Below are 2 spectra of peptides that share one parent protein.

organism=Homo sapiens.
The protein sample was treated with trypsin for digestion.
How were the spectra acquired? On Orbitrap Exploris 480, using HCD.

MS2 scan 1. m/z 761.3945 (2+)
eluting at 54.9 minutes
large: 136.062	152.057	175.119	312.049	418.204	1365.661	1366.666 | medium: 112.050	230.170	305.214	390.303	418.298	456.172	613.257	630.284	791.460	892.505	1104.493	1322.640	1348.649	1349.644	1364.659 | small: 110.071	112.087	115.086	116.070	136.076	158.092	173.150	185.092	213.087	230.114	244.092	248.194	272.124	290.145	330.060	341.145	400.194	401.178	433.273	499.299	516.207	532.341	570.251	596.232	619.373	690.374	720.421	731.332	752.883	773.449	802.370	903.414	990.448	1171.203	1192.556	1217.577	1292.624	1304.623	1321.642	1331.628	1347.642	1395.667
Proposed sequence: [TMTpro]-INSTATPDQDR
Match confidence: 0.99
Ion assignments: 418.204 [y3], 175.119 [y1], 418.298 [b1], 305.214 [intact tag], 390.303 [a1], 630.284 [y5], 1104.493 [y10], 613.257 [y5-NH3], 791.460 [b5], 892.505 [b6], 456.172 [internal PDQD], 341.145 [internal PDQ], 158.092 [y1-NH3], 990.448 [y9], 401.178 [y3-NH3], 532.341 [b2], 802.370 [y7], 112.087 [R-NH3 immonium], 619.373 [b3], 720.421 [b4], 400.194 [y3-H2O], 290.145 [y2], 752.883 [parent-NH3++], 731.332 [y6], 516.207 [y4-NH3], 773.449 [b5-H2O], 903.414 [y8]

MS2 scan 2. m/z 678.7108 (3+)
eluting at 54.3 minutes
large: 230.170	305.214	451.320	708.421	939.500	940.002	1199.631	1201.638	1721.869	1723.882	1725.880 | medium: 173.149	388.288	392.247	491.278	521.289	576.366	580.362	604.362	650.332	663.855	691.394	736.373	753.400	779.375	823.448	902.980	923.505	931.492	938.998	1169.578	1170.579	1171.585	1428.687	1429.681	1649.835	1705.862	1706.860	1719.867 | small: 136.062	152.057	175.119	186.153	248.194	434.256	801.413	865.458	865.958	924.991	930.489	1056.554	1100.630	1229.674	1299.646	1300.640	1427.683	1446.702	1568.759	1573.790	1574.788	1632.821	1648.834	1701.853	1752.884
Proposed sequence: [TMTpro]-SEEEK[TMTpro]DQEK[TMTpro]
Match confidence: 0.99
Ion assignments: 708.421 [y3], 451.320 [y1], 305.214 [intact tag], 663.855 [b6++], 823.448 [y4], 392.247 [b1], 650.332 [b3], 580.362 [y2], 779.375 [b4], 521.289 [b2], 691.394 [y3-NH3]

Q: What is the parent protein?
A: STE20-like serine/threonine-protein kinase (SLK, Q9H2G2).

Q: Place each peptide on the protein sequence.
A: SEEEKDQEK (469-477), INSTATPDQDR (1092-1102).

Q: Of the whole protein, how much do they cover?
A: The peptides cover 20 of the 1235 residues, i.e. 2%.